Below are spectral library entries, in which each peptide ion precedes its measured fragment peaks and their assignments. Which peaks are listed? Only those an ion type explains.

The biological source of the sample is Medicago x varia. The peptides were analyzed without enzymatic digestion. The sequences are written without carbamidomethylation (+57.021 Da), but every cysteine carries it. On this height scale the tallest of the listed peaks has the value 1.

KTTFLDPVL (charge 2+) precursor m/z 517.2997
120.081  0.188 = Imm-F
132.102  0.394 = y(1)
169.133  0.318 = internal PV-CO
185.092  0.167 = internal DP-CO
197.129  0.143 = internal PV
213.086  0.057 = internal DP
221.129  0.079 = internal TF-CO
230.149  0.060 = b(2)
231.169  0.064 = y(2)
249.123  0.146 = internal TF
328.219  0.033 = y(3)
331.195  0.041 = b(3)
332.161  0.087 = internal TTF-H2O
350.169  0.064 = internal TTF
362.209  0.037 = internal TFL
376.187  0.065 = internal FLD
450.270  0.063 = a(4)
460.255  0.052 = b(4)-H2O
477.236  0.102 = internal TFLD
478.264  0.241 = b(4)
563.355  0.136 = a(5)
573.336  0.087 = b(5)-H2O
591.349  0.415 = b(5)
688.365  0.142 = b(6)-H2O
706.376  1.000 = b(6)
803.433  0.081 = b(7)
902.496  0.084 = b(8)
Probability correct: 0.99

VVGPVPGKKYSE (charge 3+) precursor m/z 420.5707
84.044  0.091 = Imm-E-H2O
84.080  1.000 = Imm-K-NH3
102.055  0.102 = Imm-E
136.076  0.248 = Imm-Y
148.060  0.134 = y(1)
171.149  0.973 = a(2)
199.144  0.139 = b(2)
235.092  0.114 = y(2)
254.150  0.274 = internal VGP
283.176  0.468 = internal PGK
314.220  0.074 = internal GKK
404.713  0.442 = y(7)^2
411.271  0.294 = internal PGKK
526.252  0.265 = y(4)
574.335  0.322 = internal PGKKY
654.342  0.080 = y(5)
661.368  0.168 = internal PGKKYS
711.366  0.177 = y(6)
790.407  0.097 = y(7)-H2O
808.420  0.915 = y(7)
907.483  0.059 = y(8)
Probability correct: 0.99

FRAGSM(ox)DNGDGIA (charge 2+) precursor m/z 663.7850
203.137  0.143 = y(2)
230.077  0.165 = internal GDG
287.149  0.348 = b(2)-NH3
304.179  0.207 = b(2)
432.236  0.152 = b(4)
491.271  0.127 = a(5)
519.270  0.182 = b(5)
666.302  0.189 = b(6)
717.331  0.411 = b(7)-CH4SO
781.328  0.309 = b(7)
831.376  0.124 = b(8)-CH4SO
895.378  0.103 = b(8)
1003.421  0.749 = b(10)-CH4SO
1060.441  1.000 = b(11)-CH4SO
1067.424  0.257 = b(10)
1124.444  0.449 = b(11)
Probability correct: 0.90